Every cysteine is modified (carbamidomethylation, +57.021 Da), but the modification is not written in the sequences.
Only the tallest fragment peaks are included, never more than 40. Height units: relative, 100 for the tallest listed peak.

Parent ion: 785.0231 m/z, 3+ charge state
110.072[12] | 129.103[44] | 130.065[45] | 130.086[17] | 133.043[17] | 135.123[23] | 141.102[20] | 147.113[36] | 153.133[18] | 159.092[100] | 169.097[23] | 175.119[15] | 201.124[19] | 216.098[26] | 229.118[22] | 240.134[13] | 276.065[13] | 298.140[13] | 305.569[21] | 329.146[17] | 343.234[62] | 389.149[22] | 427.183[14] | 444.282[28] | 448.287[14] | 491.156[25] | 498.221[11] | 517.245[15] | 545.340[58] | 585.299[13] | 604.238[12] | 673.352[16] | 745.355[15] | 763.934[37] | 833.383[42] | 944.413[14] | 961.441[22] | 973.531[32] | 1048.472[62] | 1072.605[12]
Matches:
#1 IDKCEVGTDTWSQCNDTPVK - 0.99
Modified residues: only the fixed ones
Molecular formula: C97H153N27O37S2
Calculated monoisotopic mass: 2352.0362 Da
Measured neutral mass: 2352.047 Da
Termini: one end was not made by the enzyme
Residues the ladder does not order: I1-D2, K3-C4, E5-V6, G7-W11, N15-D16, P18-V19
What each peak is:
y1+: 147.113
y3+: 343.234
y4+: 444.282
y6+: 673.352
y7+: 833.383
y8+: 961.441
y9+: 1048.472
b2+: 229.118
b4+: 517.245
b6+: 745.355
y1-H2O+: 129.103
y1-NH3+: 130.086
y8-NH3+: 944.413
a2+: 201.124
internal SQ: 216.098
internal CEV: 389.149
internal CNDT: 491.156
immonium C(cam): 133.043
immonium W: 159.092

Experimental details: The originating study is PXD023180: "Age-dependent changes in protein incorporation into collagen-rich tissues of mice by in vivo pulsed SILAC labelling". The sample comes from Mus musculus. Conditions of this sample: treatment: pulsed SILAC heavy lysine diet. Proteolysis: trypsin. The data were collected using HCD fragmentation.